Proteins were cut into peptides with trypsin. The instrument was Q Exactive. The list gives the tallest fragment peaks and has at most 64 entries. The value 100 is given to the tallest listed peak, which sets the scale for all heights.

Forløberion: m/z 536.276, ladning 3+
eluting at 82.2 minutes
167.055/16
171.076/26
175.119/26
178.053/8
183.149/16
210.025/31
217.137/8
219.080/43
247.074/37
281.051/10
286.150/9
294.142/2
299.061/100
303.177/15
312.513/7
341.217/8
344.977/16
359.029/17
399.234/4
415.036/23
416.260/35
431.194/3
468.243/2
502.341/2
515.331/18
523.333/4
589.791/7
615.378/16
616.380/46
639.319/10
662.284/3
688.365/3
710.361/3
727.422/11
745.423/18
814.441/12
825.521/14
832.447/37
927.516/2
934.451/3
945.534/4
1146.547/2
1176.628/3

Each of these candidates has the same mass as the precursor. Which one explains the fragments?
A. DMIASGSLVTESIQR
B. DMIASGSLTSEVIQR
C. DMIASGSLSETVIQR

Answer: C

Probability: 0.99
Matched peaks: 175.119: y1; 303.177: y2; 416.260: y3; 515.331: y4; 616.380: y5; 745.423: y6; 832.447: y7; 945.534: y8; 1176.628: y11; 247.074: b2; 431.194: b4; 662.284: b7; 286.150: y2-NH3; 399.234: y3-NH3; 727.422: y6-H2O; 814.441: y7-H2O; 927.516: y8-H2O; 219.080: a2; 341.217: VIQ internal